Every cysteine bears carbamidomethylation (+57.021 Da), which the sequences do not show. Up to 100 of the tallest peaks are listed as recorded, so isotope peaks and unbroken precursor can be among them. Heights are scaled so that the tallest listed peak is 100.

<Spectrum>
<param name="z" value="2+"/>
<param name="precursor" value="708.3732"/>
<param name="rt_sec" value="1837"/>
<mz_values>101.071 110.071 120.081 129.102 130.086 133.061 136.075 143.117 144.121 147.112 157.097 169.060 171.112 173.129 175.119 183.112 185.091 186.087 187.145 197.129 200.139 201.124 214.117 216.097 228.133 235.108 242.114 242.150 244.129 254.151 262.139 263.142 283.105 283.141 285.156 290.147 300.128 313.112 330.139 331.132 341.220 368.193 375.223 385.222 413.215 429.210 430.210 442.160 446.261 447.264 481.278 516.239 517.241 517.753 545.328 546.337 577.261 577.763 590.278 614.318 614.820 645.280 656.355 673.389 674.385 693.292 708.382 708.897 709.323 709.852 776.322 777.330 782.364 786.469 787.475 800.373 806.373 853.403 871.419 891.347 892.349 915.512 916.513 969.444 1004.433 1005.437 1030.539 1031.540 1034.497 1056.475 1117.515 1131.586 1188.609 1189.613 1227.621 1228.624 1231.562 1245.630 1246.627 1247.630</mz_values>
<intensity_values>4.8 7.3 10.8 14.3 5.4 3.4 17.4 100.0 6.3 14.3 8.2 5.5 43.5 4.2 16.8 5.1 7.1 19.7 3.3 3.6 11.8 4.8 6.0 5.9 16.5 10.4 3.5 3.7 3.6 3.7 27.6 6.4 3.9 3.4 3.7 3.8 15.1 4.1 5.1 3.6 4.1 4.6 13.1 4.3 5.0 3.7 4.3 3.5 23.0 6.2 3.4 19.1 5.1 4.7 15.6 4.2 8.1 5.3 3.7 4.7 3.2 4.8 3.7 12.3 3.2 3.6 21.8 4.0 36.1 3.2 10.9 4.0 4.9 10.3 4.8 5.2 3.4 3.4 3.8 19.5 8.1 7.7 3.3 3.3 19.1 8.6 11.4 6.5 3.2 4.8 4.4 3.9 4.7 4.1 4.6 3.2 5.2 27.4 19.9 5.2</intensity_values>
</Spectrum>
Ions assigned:
147.11	y1 +K
262.14	y2 +D
375.22	y3 +I
446.26	y4 +A
545.33	y5 +V
673.39	y6 +Q
786.47	y7 +L
915.51	y8 +E
1030.54	y9 +D
1131.59	y10 +T
1188.61	y11 +G
1245.63	y12 +G
171.11	b2 +AV
228.13	b3 +G
285.16	b4 +G
871.42	b9
129.10	y1-H2O
130.09	y1-NH3
244.13	y2-H2O
656.36	y6-NH3
385.22	y7-NH3 2+
1227.62	y12-H2O
614.32	y12-H2O 2+
368.19	b5-H2O
853.40	b9-H2O
143.12	a2
200.14	a3
157.10	VG internal
214.12	VGG internal
216.10	GGT internal
242.15	LQ internal
341.22	LQV internal
101.07	imm(Q)
144.12	a2 M+1
263.14	y2 M+1
447.26	y4 M+1
546.34	y5 M+1
614.82	y12-H2O 2+ M+1
787.48	y7 M+1
916.51	y8 M+1
1031.54	y9 M+1
1189.61	y11 M+1
1228.62	y12-H2O M+1
1246.63	y12 M+1
1247.63	y12 M+2
Leading candidate: AVGGTDELQVAIDK
Estimated confidence: confident, 99%
Formula: C60H102N16O23; Calculated monoisotopic mass: 1414.7304 Da; Precursor error: +1.0 ppm; Matched intensity: 55%; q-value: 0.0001; Neutral mass: 1414.732 Da; Residues the ladder does not order: A1-V2
Likely also present: GQNLLDMEPEDR (2+), giving y1 175.12, b2 186.09, y2 290.15, b3 300.13, b4 413.22, y4 516.24, y5 645.28, y6 776.32, y7 891.35, y8 1004.43, y9 1117.52, y10 1231.56

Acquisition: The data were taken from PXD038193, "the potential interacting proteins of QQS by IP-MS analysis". In terms of species, the sample is from Arabidopsis thaliana. The study looks for proteins that interact with QQS in Arabidopsis anthers at flower stages 12-15. Anthers from plants overexpressing tagged QQS (35S:QQS-Flag or 35S:QQS-GFP) and from wild type were immunoprecipitated with anti-FLAG or anti-GFP and analysed by MS. Wild type serves as the background control for each tag. Recorded for this sample: material: anthers; time: flower stage 12-15; genotype: QQS overexpression (35S:QQS-Flag); extract: anti-FLAG immunoprecipitation. Proteolysis: trypsin. The instrument in this experiment was LTQ; ions were fragmented by HCD.